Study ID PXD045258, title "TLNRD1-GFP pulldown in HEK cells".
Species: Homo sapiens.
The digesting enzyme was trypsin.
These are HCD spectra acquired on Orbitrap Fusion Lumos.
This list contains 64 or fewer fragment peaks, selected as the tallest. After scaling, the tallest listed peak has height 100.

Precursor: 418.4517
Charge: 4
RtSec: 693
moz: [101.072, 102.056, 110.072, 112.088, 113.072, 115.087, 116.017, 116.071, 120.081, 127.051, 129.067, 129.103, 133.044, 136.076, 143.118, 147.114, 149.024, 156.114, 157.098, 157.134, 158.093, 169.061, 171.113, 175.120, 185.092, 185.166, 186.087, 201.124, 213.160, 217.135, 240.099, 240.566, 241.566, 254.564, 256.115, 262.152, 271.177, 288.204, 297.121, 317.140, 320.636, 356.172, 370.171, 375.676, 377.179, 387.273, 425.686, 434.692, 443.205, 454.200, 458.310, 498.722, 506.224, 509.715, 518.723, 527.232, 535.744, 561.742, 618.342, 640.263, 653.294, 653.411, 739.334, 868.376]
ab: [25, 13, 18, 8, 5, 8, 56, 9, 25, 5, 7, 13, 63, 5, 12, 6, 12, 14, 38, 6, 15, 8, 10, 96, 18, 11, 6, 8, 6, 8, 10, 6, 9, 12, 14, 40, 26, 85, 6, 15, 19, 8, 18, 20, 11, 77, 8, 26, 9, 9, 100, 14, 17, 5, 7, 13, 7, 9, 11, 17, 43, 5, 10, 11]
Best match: C[+57.0215]RH[+57.0215]EVEQGC[+57.0215]AVLR 0.55; C[+57.0215]RHE[+57.0215]VEQGC[+57.0215]AVLR 0.20
Precursor neutral mass: 1669.778 Da
Fragment annotation, taking the likeliest candidate: 458.31: y(4) | 175.12: y(1) | 288.20: y(2) | 387.27: y(3) | 133.04: a(1) | 271.18: y(2)-NH3 | 434.69: b(6)²⁺ | 101.07: imm(Q) | 320.64: b(4)²⁺ | 110.07: imm(H) | 370.17: b(5)²⁺ | 640.26: b(4) | 158.09: y(1)-NH3 | 317.14: b(2) | 498.72: b(7)²⁺ | 256.12: b(3)²⁺ | 102.06: imm(E) | 527.23: b(8)²⁺ | 143.12: int(AV-CO) | 185.17: int(VL-CO) | 868.38: b(6) | 618.34: y(5) | 171.11: int(AV) | 739.33: b(5) | 425.69: b(6)-H2O²⁺ | 112.09: imm(R-NH3) | 518.72: b(8)-NH3²⁺ | 213.16: int(VL) | 186.09: int(QG)